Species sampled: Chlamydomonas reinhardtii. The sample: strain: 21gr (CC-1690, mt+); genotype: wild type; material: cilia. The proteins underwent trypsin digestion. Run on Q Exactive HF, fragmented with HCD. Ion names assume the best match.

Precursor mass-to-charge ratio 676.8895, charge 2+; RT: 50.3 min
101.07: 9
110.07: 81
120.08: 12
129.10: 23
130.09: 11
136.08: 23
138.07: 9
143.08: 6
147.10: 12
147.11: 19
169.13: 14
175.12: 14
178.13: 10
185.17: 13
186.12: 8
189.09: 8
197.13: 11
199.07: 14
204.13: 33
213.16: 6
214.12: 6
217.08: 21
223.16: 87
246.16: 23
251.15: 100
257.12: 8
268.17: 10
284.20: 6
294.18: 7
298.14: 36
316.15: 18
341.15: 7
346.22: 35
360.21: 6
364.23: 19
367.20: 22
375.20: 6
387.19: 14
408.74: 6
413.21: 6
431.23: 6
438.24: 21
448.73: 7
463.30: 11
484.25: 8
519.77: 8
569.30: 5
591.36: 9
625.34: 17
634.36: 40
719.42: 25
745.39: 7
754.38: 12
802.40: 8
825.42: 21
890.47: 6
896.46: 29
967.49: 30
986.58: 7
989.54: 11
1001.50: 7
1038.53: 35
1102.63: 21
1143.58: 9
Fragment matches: 147.11 = y1 +K, 204.13 = y2 +G, 367.20 = y3 +Y, 438.24 = y4 +A, 634.36 = y6 +PV, 890.47 = y8 +QQ, 989.54 = y9 +V, 1102.63 = y10 +L, 251.15 = b2 +HL, 364.23 = b3 +L, 463.30 = b4 +V, 591.36 = b5 +Q, 719.42 = b6 +Q, 360.21 = b6++, 408.74 = b7++ +P, 986.58 = b9 +VA, 129.10 = y1-H2O, 130.09 = y1-NH3, 186.12 = y2-H2O, 745.39 = y7-NH3, 346.22 = b3-H2O, 223.16 = a2, 169.13 = internal PV-CO, 185.17 = internal LV-CO, 197.13 = internal PV, 213.16 = internal LV, 257.12 = internal QQ, 268.17 = internal PVA, 431.23 = internal PVAY, 101.07 = Q immonium, 110.07 = H immonium, 136.08 = Y immonium
Candidate peptides:
1) HLLVQQPVAYGK (confidence 0.99)
Modifications: none | Calculated mass: 1351.7612 Da | Precursor error: +2.4 ppm | Explained intensity: 62% | Bond coverage: 10 of 11 | From protein: Uncharacterized protein (CHLRE_01g025400v5, A0A2K3E6E5) | Residues: 2144-2155 | Taxon: Chlamydomonas reinhardtii
Likely co-fragmented peptide: DTVAAAAEHLEAR (2+, m/z 677.34): 175.12 = y1, 217.08 = b2, 246.16 = y2, 316.15 = b3, 375.20 = y3, 387.19 = b4, 625.34 = y5, 754.38 = y6, 825.42 = y7, 896.46 = y8, 967.49 = y9, 1038.53 = y10